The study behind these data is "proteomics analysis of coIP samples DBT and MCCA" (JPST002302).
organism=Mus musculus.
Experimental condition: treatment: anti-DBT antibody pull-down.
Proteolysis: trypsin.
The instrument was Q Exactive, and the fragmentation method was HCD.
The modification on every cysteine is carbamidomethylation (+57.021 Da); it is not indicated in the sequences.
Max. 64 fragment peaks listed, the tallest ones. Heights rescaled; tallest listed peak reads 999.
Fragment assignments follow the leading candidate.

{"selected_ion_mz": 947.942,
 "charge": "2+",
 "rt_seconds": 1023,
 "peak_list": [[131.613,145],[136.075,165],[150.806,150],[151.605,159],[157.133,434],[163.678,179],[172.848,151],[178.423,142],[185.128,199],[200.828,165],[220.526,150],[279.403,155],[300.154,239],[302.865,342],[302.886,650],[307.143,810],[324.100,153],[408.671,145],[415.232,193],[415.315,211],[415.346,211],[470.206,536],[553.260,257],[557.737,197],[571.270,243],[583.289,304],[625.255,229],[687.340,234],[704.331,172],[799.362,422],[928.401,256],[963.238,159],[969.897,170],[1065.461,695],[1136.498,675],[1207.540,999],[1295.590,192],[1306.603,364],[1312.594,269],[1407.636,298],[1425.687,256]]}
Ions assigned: [(1207.540, "y10+"), (307.143, "y2+"), (1065.461, "y8+"), (1136.498, "y9+"), (470.206, "y3+"), (157.133, "a2+"), (799.362, "y6+"), (1306.603, "y11+"), (583.289, "y4+"), (1407.636, "y12+"), (1312.594, "b13+"), (1425.687, "b14+"), (928.401, "y7+"), (571.270, "b6-H2O+"), (300.154, "b3+"), (185.128, "b2+"), (704.331, "y12++"), (136.075, "imm. Y"), (324.100, "internal YC")]
First choice: ALDSTTVAAHESEIYCK
Probability correct: 99%
Modifications: only the fixed ones | Formula: C80H127N21O30S | Organism: Mus musculus